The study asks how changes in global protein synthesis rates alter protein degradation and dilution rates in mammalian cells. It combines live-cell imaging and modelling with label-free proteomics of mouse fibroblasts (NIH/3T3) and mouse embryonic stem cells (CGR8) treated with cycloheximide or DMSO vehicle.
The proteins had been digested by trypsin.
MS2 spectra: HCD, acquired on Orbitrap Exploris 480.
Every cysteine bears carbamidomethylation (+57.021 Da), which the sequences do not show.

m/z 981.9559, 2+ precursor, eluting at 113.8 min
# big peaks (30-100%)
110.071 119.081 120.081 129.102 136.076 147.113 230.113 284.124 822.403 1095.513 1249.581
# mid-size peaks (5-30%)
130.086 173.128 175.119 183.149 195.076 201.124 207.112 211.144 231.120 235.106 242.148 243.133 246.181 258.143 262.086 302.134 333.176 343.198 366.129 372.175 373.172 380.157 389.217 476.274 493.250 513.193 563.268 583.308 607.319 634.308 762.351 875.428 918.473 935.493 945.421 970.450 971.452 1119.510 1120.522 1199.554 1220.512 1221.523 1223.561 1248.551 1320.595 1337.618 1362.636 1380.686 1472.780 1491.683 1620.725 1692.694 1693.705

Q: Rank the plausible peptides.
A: FSYDLNQCISQMTEVK
Probability correct: 90%

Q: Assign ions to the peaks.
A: 120.081 [Imm-F]; 129.102 [y(1)-H2O]; 130.086 [y(1)-NH3]; 136.076 [Imm-Y]; 147.113 [y(1)]; 207.112 [a(2)]; 235.106 [b(2)]; 246.181 [y(2)]; 366.129 [internal SYD]; 380.157 [b(3)-H2O]; 476.274 [y(4)]; 513.193 [b(4)]; 607.319 [y(5)]; 822.403 [y(7)]; 918.473 [y(8)-NH3]; 935.493 [y(8)]; 1095.513 [y(9)]; 1223.561 [y(10)]; 1320.595 [y(11)-NH3]; 1337.618 [y(11)]
Likely also present: TQLEELEDELQATEDAK (2+, m/z 981.46): 230.113 [b(2)]; 333.176 [y(3)]; 343.198 [b(3)]; 563.268 [y(5)]; 634.308 [y(6)]; 1119.510 [y(10)]; 1248.551 [y(11)]